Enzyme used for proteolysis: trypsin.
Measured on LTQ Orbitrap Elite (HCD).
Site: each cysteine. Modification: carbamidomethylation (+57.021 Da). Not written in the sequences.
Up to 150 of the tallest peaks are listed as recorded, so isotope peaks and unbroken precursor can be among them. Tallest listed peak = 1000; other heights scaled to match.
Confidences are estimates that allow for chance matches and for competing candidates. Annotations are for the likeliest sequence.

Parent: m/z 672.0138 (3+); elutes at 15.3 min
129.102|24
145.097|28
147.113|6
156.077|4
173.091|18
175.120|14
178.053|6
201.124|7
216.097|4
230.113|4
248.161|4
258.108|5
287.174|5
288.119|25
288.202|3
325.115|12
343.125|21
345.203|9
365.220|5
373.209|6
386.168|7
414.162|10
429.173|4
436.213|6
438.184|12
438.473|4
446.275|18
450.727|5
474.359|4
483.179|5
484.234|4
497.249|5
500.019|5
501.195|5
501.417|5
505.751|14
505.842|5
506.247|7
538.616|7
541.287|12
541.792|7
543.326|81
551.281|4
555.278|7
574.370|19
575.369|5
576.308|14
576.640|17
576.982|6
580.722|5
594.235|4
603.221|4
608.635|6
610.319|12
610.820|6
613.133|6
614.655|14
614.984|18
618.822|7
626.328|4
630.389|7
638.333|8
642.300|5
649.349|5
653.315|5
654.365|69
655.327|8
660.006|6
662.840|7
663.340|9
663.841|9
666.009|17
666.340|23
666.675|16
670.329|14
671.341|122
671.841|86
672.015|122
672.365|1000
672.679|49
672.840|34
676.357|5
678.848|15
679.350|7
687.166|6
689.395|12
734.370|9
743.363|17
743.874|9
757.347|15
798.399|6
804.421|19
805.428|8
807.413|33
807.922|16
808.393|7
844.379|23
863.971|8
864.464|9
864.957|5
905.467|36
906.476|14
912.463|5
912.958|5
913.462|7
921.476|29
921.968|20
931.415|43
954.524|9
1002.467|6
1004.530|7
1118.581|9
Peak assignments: 175.120: y1 +R | 288.202: y2 +L | 446.275: y4 +GT | 574.370: y5 +K | 689.395: y6 +D | 345.203: y6++ | 804.421: y7 +D | 905.467: y8 +T | 1004.530: y9 +V | 1118.581: y10 +N | 610.319: y11++ +T | 678.848: y12++ +H | 743.363: y13++ +E | 807.413: y14++ +K | 863.971: y15++ +I | 576.308: y15+++ | 921.476: y16++ +D | 614.655: y16+++ | 638.333: y17+++ +A | 173.091: b2 +TA | 288.119: b3 +D | 505.751: b9++ | 555.278: b10++ +V | 551.281: y10-NH3++ | 670.329: y12-NH3++ | 734.370: y13-H2O++ | 798.399: y14-H2O++ | 912.463: y16-H2O++ | 145.097: a2 | 666.009: prec-H2O+++ | 666.340: prec-NH3+++ | 672.015: prec+++ | 287.174: KGT internal | 575.369: y5 M+1 | 576.640: y15+++ M+1 | 610.820: y11++ M+1 | 614.984: y16+++ M+1 | 666.675: prec-NH3+++ M+1 | 679.350: y12++ M+1 | 805.428: y7 M+1 | 807.922: y14++ M+1 | 906.476: y8 M+1 | 912.958: y16-H2O++ M+1 | 913.462: y16-H2O++ M+2
Top hit: TADIKEHTNVTDDKGTLR
Estimated confidence: high, 99%
Competing matches: none in contention
Mods: none | Chemical formula: C83H140N26O32 | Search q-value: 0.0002 | Order taken from the database: G15-T16